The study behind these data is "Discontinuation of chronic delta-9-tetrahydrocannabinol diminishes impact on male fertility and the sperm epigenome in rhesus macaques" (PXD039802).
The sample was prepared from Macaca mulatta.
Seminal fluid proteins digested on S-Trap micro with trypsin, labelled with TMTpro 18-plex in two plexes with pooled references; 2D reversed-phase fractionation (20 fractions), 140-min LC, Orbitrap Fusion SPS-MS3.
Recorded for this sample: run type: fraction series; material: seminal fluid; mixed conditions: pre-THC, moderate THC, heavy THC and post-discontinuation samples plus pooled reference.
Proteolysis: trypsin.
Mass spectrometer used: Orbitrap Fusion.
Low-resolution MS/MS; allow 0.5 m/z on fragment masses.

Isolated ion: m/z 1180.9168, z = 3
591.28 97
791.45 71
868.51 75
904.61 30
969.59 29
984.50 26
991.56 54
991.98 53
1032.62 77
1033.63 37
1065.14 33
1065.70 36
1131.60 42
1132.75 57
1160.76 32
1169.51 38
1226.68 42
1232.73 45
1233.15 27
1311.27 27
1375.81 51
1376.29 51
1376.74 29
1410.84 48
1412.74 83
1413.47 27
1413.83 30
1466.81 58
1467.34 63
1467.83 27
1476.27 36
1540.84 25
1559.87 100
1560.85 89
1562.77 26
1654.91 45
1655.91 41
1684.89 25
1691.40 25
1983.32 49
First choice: (tmtpro)-LTGYETQEGEFPMVNNGHTVQISLPSTMR - 90%
Modified residues: a TMTpro tag on the N-terminus
Error: -1.8 ppm
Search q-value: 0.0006
From protein: Carbonic anhydrase (CA6, F7GGG0)
Species: Macaca mulatta
Peak assignments: 1559.87 -> b11, 591.28 -> y5, 1560.85 -> b11 isotope, 1412.74 -> b10, 1032.62 -> y9, 868.51 -> b5, 791.45 -> y7, 1466.81 -> b24-H2O++, 991.56 -> y18++, 1375.81 -> b22++, 1232.73 -> y11, 1654.91 -> y15, 1131.60 -> y10, 1226.68 -> b8, 1655.91 -> y15 isotope, 1033.63 -> y9 isotope, 1065.14 -> y19++, 904.61 -> y8, 969.59 -> b6, 1540.84 -> y14